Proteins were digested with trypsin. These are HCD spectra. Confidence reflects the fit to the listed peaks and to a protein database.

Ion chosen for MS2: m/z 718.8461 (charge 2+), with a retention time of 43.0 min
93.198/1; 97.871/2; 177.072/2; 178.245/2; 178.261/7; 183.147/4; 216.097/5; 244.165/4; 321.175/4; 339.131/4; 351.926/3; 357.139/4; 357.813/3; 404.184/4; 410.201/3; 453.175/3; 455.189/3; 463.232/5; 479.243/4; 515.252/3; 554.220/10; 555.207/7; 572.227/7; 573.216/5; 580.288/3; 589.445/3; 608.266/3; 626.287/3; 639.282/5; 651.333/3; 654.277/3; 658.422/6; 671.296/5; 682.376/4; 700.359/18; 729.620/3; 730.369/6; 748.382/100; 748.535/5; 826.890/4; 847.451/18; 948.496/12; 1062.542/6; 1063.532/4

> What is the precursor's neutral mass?
In daltons, 1435.678, from (m/z − 1.00728) × 2.

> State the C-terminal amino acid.
The residue is lysine (K).

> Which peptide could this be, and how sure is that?
1. EGSTNTVPATSASSK (99%)

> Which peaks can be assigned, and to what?
  216.097 internal TN
  321.175 y3
  357.139 b4-H2O
  479.243 y5
  572.227 b6-H2O
  573.216 b6-NH3
  580.288 y6
  651.333 y7
  671.296 b7-H2O
  730.369 y8-H2O
  748.382 y8
  847.451 y9
  948.496 y10
  1062.542 y11

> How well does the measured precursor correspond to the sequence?
The calculated m/z equals 718.8468; accordingly, the error equals -1.0 ppm.

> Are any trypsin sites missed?
No site was missed.

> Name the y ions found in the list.
y3, y5, y6, y7, y8, y9, y10 and y11.